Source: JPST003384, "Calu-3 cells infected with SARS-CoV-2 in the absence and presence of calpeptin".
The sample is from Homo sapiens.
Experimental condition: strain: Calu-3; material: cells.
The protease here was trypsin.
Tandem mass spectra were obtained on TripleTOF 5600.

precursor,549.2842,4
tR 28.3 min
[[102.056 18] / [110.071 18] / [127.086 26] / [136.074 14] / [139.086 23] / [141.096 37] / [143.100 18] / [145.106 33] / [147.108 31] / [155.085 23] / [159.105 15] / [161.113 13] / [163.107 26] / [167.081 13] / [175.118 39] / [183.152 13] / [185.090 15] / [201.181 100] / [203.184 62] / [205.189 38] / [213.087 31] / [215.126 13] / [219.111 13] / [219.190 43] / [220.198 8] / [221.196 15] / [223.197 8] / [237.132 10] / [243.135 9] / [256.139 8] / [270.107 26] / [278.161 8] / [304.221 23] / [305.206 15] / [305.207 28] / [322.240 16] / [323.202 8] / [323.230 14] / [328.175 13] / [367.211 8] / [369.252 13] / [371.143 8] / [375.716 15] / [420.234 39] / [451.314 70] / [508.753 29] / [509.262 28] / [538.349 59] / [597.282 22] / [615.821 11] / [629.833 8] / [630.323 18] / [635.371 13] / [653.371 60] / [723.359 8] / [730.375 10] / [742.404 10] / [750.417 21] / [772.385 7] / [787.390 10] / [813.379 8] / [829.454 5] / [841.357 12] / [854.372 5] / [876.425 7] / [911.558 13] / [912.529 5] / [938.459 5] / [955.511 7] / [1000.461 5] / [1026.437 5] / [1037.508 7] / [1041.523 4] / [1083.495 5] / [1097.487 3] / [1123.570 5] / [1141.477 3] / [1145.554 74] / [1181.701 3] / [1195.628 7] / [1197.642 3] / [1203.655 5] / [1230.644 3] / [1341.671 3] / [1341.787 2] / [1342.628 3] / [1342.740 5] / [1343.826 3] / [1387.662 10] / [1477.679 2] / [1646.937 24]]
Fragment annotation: 451.31 [y1] | 538.35 [y2] | 653.37 [y3] | 750.42 [y4] | 375.72 [y4++] | 420.23 [b1] | 508.75 [b8++] | 1387.66 [b11] | 730.38 [b5-NH3] | 787.39 [b6-NH3] | 270.11 [internal-GPD]
Likeliest peptide: [iTRAQ8plex]-DGGGRGPDELEGPDSK[iTRAQ8plex] (99%)
PTMs: an iTRAQ 8-plex tag on the N-terminus and an iTRAQ 8-plex tag on K16
Elemental formula: C77[13C]14H148N26[15N]2O34
Calculated monoisotopic mass: 2193.1123 Da
Bonds covered: 7 of 15
Source protein: Protein PRRC2A (PRRC2A, P48634)
Position in protein: 209-224
Species: Homo sapiens
Precursor neutral mass: 2193.108 Da
Order not fixed by the main ion series: G2-D8, E9-E11